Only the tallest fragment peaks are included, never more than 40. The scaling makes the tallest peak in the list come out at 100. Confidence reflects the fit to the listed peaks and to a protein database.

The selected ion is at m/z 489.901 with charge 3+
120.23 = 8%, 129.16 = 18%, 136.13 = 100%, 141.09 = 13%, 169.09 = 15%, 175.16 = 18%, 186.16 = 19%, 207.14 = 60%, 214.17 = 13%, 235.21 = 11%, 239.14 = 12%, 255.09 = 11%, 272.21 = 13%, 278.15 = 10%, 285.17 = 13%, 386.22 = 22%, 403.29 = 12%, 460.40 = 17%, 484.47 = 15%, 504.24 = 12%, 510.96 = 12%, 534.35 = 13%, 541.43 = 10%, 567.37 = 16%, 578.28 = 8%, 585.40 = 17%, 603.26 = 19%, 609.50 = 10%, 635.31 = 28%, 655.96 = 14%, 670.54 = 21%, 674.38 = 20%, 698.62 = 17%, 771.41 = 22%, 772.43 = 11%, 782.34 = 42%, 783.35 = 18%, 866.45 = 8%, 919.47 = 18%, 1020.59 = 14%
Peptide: AYNVTHFTMMPR (99%)
Calculated monoisotopic mass: 1466.6799 Da; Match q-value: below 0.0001; Measured neutral mass: 1466.681 Da; Order not fixed by the main ion series: A1-Y2, N3-V4
What each peak is:
120.23 = 8% immonium F, 129.16 = 18% unknown, 136.13 = 100% immonium Y, 141.09 = 13% unknown, 169.09 = 15% unknown, 175.16 = 18% y1+, 186.16 = 19% unknown, 207.14 = 60% a2+, 214.17 = 13% unknown, 235.21 = 11% b2+, 239.14 = 12% unknown, 255.09 = 11% unknown, 272.21 = 13% y2+, 278.15 = 10% unknown, 285.17 = 13% unknown, 386.22 = 22% y3-NH3+, 403.29 = 12% y3+, 460.40 = 17% y7++, 484.47 = 15% unknown, 504.24 = 12% unknown, 510.96 = 12% y8++, 534.35 = 13% y4+, 541.43 = 10% unknown, 567.37 = 16% unknown, 578.28 = 8% unknown, 585.40 = 17% unknown, 603.26 = 19% unknown, 609.50 = 10% unknown, 635.31 = 28% y5+, 655.96 = 14% unknown, 670.54 = 21% unknown, 674.38 = 20% unknown, 698.62 = 17% unknown, 771.41 = 22% unknown, 772.43 = 11% unknown, 782.34 = 42% y6+, 783.35 = 18% y6+ 13C, 866.45 = 8% unknown, 919.47 = 18% y7+, 1020.59 = 14% y8+

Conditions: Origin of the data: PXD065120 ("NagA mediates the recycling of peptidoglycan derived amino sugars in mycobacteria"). The origin of the sample is Mycolicibacterium smegmatis. Experimental condition: material: whole cells; medium: Middlebrook 7H9; time: mid-exponential phase (OD600 0.8); genotype: wild type. Proteins were cut into peptides with trypsin. For these measurements the instrument was Orbitrap Fusion. The fragment scans are low resolution (about ±0.5 m/z).